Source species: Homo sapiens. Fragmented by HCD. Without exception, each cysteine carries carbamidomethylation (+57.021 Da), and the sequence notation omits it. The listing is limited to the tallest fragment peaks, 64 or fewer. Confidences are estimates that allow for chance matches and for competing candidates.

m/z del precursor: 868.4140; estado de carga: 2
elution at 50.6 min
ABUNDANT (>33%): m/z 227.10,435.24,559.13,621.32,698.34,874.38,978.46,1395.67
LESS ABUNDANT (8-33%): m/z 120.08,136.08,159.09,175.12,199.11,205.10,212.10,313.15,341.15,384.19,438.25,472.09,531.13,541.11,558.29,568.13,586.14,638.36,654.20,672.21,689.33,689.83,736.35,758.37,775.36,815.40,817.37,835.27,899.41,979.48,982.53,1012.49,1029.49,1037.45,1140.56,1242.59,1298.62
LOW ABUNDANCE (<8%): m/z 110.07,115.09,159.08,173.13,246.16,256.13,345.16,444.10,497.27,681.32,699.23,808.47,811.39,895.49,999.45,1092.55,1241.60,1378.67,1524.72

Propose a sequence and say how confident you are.
GGPEPGTQLYDWPYR - 0.99

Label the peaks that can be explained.
y1: 175.12
y3: 435.24
y4: 621.32
y5: 736.35
y6: 899.41
y7: 1012.49
y8: 1140.56
y9: 1241.60
y10: 1298.62
y11: 1395.67
y11^2: 698.34
y12: 1524.72
y13^2: 811.39
b3: 212.10
b4: 341.15
y11-H2O^2: 689.33
y11-NH3^2: 689.83
a4: 313.15
int GT: 159.08
int PE-CO: 199.11
int PE: 227.10
int PGT: 256.13
int PGTQ: 384.19
int PGTQL: 497.27
imm. Y: 136.08
imm. W: 159.09
y9 iso1: 1242.59